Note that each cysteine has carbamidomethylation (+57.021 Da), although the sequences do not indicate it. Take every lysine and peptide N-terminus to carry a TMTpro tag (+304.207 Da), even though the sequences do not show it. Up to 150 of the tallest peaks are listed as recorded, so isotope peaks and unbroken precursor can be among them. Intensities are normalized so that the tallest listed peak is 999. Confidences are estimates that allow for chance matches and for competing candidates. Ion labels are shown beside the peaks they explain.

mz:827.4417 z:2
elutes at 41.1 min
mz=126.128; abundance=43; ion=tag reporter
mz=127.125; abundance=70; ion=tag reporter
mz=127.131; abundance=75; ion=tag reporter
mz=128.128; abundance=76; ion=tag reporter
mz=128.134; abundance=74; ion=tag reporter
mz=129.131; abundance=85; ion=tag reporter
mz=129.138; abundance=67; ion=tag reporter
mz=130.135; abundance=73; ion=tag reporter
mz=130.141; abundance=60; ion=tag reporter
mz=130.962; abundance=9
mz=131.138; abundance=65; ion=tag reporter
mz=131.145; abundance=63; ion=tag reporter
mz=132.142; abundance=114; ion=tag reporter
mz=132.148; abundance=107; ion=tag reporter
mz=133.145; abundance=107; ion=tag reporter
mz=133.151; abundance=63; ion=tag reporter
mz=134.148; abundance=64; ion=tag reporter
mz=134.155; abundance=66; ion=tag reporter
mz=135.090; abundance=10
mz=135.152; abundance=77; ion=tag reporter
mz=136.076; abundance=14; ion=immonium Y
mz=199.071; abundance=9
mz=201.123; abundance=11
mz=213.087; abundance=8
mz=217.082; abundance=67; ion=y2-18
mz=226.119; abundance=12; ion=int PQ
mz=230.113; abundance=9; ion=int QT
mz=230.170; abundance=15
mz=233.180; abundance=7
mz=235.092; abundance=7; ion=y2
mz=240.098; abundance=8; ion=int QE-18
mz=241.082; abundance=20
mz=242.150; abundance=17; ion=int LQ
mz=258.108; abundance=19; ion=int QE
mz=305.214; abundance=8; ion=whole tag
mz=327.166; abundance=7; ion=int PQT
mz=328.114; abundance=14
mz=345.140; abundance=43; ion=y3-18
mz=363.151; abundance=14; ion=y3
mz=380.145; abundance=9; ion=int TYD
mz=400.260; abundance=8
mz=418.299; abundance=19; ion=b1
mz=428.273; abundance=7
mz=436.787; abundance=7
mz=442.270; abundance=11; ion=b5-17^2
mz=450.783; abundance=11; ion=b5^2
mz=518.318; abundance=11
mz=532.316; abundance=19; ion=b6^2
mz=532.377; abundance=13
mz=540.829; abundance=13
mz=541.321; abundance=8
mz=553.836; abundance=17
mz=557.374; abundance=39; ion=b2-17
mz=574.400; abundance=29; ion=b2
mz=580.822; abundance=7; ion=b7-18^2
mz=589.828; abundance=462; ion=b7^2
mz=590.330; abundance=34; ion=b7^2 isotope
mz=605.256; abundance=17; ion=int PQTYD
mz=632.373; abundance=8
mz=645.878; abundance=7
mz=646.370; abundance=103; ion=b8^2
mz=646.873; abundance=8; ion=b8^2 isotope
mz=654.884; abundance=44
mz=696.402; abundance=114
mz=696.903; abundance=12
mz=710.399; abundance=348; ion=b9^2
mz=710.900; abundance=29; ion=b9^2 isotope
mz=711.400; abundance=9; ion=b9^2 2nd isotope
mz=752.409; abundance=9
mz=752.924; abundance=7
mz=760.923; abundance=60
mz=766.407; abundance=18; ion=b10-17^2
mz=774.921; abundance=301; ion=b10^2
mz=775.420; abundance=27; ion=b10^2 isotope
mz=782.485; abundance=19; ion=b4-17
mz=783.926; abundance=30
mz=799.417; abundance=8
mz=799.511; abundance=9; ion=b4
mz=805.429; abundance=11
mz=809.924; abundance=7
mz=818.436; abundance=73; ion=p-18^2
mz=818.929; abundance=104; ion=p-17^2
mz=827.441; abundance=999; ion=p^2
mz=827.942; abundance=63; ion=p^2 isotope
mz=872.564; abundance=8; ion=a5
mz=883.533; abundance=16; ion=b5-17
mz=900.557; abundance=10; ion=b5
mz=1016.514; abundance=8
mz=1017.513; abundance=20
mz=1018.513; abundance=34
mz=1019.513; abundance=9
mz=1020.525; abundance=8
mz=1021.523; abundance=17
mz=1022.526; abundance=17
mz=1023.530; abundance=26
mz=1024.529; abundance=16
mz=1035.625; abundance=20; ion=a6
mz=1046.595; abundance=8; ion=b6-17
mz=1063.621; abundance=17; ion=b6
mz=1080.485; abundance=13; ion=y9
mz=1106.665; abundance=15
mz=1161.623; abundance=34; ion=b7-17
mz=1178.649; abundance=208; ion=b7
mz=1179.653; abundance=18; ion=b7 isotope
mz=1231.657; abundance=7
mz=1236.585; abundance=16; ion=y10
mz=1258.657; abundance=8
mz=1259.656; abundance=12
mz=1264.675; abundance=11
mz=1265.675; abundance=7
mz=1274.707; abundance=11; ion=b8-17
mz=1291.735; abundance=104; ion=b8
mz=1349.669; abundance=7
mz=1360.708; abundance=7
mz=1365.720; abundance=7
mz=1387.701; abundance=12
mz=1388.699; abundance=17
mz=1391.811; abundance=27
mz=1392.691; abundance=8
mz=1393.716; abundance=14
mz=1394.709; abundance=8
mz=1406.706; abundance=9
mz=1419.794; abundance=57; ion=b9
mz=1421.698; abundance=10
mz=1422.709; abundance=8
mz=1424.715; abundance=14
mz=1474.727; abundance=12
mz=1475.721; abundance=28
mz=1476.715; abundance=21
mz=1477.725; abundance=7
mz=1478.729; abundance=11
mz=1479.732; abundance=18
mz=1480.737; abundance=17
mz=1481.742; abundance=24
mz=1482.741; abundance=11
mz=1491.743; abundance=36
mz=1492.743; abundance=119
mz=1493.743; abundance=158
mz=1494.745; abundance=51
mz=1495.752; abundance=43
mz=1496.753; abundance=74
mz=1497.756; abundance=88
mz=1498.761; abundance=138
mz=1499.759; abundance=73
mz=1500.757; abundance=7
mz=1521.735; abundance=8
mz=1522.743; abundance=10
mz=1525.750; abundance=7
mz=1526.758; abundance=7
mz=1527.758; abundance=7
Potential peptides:
- LRPQTYDLQES [high]
PTMs: only the fixed ones
Elemental formula: C66[13C]7H117N17[15N]2O24
Bonds covered: 9 of 10
Source protein: Septin-8 (Septin8, Q8CHH9)
Position in protein: 83-93
Precursor neutral mass: 1652.869 Da
Cleavage: one end was not made by the enzyme

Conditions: The origin of the sample is Mus musculus. The sample: extract: streptavidin-enriched biotinylated proteins; fraction: fraction 4. Enzyme used for proteolysis: trypsin. Fragmentation method: HCD.